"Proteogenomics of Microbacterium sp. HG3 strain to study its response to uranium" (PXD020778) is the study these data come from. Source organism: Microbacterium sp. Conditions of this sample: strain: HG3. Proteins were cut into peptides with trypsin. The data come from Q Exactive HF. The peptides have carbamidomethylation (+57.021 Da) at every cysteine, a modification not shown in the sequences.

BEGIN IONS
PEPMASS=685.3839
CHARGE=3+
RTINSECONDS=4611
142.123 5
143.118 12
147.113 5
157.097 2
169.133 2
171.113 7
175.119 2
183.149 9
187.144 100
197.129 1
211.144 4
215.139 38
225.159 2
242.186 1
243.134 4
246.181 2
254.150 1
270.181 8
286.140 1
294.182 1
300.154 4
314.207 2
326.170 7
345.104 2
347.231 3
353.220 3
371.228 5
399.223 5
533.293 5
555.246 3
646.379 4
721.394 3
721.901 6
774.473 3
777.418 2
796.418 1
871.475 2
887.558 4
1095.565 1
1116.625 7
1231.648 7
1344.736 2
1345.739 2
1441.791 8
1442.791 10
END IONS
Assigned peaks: 147.113 y_1 +K | 246.181 y_2 +V | 347.231 y_3 +T | 533.293 y_5 +GE | 646.379 y_6 +I | 774.473 y_7 +K | 887.558 y_8 +L | 1116.625 y_11 +GGD | 1231.648 y_12 +D | 1344.736 y_13 +L | 1441.791 y_14 +P | 721.394 y_14²⁺ | 215.139 b_2 +TI | 314.207 b_3 +V | 371.228 b_4 +G | 197.129 b_2-H2O | 353.220 b_4-H2O | 187.144 a_2 | 143.118 int GL-CO | 157.097 int VG | 171.113 int GL | 183.149 int PL-CO | 211.144 int PL | 242.186 int LK | 243.134 int LE | 270.181 int IVG | 286.140 int LDG | 300.154 int GLE | 326.170 int PLD | 345.104 int DGGD | 399.223 int VGLE | 1345.739 y_13 isotope | 1442.791 y_14 isotope
Sequence: TIVGLEPLDGGDLKIGETVK
Estimated confidence: 99%
Explained intensity: 90%
Backbone bonds with an ion: 14 of 19
Measured neutral mass: 2053.130 Da